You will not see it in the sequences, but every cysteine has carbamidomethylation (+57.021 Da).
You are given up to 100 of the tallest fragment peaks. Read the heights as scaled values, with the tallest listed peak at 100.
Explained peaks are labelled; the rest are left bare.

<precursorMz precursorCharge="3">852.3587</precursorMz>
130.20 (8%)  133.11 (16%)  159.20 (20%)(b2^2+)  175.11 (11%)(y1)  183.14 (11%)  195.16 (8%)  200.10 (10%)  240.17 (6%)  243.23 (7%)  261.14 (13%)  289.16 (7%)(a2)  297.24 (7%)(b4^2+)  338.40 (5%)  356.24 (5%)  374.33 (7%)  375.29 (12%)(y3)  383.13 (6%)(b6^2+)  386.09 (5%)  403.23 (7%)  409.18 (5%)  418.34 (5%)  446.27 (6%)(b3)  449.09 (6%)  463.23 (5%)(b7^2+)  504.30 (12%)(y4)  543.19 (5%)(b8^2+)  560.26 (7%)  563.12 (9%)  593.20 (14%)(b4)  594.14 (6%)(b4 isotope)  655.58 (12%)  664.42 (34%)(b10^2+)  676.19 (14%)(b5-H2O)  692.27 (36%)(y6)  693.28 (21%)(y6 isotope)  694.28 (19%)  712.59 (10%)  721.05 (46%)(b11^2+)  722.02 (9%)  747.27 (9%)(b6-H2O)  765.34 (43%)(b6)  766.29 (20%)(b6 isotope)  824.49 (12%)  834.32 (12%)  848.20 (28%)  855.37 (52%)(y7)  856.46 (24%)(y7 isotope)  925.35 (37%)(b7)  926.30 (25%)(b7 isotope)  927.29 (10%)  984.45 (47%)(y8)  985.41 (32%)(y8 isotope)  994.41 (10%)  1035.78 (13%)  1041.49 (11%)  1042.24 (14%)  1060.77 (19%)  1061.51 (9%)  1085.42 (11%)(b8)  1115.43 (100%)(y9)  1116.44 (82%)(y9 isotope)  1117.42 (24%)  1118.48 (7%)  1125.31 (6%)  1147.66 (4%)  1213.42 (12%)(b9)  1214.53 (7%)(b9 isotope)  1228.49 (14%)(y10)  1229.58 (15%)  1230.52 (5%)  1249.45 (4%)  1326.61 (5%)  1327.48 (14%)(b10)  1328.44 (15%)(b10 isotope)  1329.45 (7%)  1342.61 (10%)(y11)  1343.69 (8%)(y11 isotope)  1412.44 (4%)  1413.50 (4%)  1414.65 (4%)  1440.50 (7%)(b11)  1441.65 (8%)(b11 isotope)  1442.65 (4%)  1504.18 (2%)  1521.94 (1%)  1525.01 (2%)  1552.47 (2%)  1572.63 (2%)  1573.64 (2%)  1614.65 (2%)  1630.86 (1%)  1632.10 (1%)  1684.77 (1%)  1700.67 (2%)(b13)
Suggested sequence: RCEFTACCQNIMEYGMETVR (0.99)
Monoisotopic mass: 2554.0531 Da; Share of listed intensity explained: 66%; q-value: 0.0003; Protein match: Crystallin, beta A1b (cryba1b, Q6DGY4); Protein positions: 28-47; Precursor neutral mass: 2554.054 Da

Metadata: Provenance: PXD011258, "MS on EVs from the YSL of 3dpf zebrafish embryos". Sample source (organism): Danio rerio. Sample details: material: extracellular vesicles. Enzyme used for proteolysis: trypsin. Instrument = LTQ Orbitrap; fragmentation = HCD. Fragment tolerance: 0.5 m/z.